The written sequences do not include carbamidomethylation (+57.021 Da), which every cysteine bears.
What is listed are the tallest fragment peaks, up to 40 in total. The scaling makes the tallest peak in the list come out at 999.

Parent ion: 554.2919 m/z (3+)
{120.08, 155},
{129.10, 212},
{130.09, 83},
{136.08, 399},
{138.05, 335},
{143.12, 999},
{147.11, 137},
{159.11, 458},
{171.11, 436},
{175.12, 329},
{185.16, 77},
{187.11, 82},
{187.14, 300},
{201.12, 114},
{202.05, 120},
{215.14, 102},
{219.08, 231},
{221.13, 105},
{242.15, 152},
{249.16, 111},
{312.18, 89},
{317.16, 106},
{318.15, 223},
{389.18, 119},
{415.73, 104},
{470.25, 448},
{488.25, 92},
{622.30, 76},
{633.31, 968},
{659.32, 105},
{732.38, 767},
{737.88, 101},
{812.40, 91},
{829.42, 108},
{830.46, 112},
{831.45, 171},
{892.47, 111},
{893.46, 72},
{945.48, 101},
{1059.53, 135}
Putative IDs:
1. AVAM[Oxidation]VLNNVVYGTHR as its M+1 isotope, probability 0.90
Modifications: oxidation on M4
Calculated monoisotopic mass: 1658.8563 Da
Explained intensity: 66%
Bond coverage: 12 of 14
Neutral mass: 1659.854 Da (M+1 peak)
Matched peaks: 136.08 -> imm. Y | 143.12 -> a2 | 171.11 -> b2 | 175.12 -> y1 | 219.08 -> int AM[Oxidation] | 242.15 -> b3 | 312.18 -> y2 | 317.16 -> y5²⁺ | 318.15 -> int VAM[Oxidation] | 389.18 -> b4 | 470.25 -> y4 | 488.25 -> b5 | 633.31 -> y5 | 732.38 -> y6 | 812.40 -> b8-NH3 | 829.42 -> b8 | 831.45 -> y7 | 945.48 -> y8 | 1059.53 -> y9

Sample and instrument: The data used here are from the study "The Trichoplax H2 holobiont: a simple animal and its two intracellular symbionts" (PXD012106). Species: Trichoplax sp. H2. The proteins were cleaved with trypsin. Recorded with HCD fragmentation (instrument: Q Exactive).